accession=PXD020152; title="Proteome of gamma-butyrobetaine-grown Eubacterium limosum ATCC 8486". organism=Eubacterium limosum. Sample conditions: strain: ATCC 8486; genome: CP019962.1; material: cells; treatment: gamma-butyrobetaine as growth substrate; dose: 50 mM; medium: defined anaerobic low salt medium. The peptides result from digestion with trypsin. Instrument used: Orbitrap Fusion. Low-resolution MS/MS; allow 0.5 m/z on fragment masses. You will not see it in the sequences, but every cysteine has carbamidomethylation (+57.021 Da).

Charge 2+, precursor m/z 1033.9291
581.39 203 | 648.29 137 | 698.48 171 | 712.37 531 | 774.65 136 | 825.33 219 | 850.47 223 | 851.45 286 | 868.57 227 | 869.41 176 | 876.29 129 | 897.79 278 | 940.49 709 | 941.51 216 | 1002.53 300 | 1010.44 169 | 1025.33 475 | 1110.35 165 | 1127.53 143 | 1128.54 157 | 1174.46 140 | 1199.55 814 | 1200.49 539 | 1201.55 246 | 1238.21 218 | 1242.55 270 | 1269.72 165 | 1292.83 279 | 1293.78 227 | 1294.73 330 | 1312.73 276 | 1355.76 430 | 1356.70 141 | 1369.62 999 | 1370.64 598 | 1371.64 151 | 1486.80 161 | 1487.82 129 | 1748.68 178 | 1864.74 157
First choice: ASDFGGYGLCVDIMM[Oxidation]DDGK - 90% / ASDFGGYGLCVDIM[Oxidation]MDDGK - 10%
Positional isomers that this scan does not fully resolve.
Modified residues: oxidation on M15
Elemental formula: C86H131N21O32S3
Monoisotopic mass: 2065.8431 Da
Precursor mass error: +0.3 ppm
Backbone bonds with an ion: 9 of 18
Organism: Eubacterium limosum
Fragment ions (best match):
y12: 1369.62
y10: 1199.55
y8: 940.49
y12 M+1: 1370.64
y10 M+1: 1200.49
y6: 712.37
precursor-H2O++: 1025.33
b13: 1355.76
y16++: 897.79
y11: 1312.73
b12: 1242.55
b9: 868.57
b9-H2O: 850.47
y7: 825.33
y8 M+1: 941.51
y5: 581.39
b16: 1748.68
b7: 698.48
b10-H2O: 1010.44
b14: 1486.80
b11: 1127.53
b13 M+1: 1356.70
b14 M+1: 1487.82